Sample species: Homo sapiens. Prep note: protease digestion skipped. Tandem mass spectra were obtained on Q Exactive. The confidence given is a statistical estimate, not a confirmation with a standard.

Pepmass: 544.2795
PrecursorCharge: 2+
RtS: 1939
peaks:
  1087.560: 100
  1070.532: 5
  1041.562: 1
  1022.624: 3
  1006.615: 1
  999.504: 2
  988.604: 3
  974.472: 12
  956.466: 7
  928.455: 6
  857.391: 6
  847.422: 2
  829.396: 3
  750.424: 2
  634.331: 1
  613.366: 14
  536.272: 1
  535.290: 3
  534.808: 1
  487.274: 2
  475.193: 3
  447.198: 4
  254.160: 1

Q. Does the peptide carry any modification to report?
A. Yes. To be listed: cyclisation to pyroglutamate on the N-terminus.

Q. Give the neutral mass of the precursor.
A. 1086.544 Da; that is (m/z − 1.00728) times 2.

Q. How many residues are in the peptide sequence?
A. The peptide has 9 residues.

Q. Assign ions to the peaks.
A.
ion	m/z
y5	613.366
y6	750.424
b4	475.193
b7	857.391
b8	956.466
a4	447.198
a7	829.396
precursor	1087.560

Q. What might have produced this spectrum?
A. (-17.03)-QPEHPREVL [0.99]